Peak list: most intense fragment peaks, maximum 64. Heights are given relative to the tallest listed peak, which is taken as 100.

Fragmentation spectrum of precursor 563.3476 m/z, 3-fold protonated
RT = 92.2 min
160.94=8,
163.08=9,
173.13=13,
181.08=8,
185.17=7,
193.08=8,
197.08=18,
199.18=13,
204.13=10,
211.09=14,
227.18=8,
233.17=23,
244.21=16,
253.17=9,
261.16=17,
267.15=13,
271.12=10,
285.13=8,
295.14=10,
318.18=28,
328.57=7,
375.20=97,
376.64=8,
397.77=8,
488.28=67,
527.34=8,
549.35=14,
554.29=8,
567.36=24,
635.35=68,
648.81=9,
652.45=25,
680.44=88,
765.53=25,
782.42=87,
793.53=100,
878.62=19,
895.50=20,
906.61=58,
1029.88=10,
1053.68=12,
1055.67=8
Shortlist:
  LRPLSLLLFFIGGGGK, probability 0.99
Modifications: none
Molecular formula: C82H134N20O18
Error: +1.5 ppm
Share of listed intensity explained: 80%
Backbone bonds with an ion: 10 of 15
Neutral mass: 1687.021 Da
Marked peaks:
793.53	b7
375.20	y5
680.44	b6
782.42	y8
635.35	y7
488.28	y6
906.61	b8
318.18	y4
765.53	a7
652.45	a6
567.36	b5
895.50	y9
878.62	a8
261.16	y3
549.35	b5-18
199.18	internal LL-28
267.15	internal FF-28
1053.68	b9
204.13	y2
295.14	internal FF
253.17	b2-17
227.18	internal LL
527.34	b9^2

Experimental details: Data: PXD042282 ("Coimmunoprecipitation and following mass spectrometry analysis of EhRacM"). Origin (species): Entamoeba histolytica HM-1:IMSS. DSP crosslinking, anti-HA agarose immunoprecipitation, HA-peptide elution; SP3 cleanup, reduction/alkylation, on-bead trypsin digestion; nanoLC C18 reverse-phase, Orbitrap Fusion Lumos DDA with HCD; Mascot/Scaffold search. Sample details: strain: HM-1:IMSS; material: trophozoites; genotype: empty vector (pEhEx-HA mock); treatment: DSP crosslinking; medium: BIS medium; extract: anti-HA co-immunoprecipitation eluate. For digestion, trypsin was used. Mass spectrometer used: Orbitrap Fusion Lumos.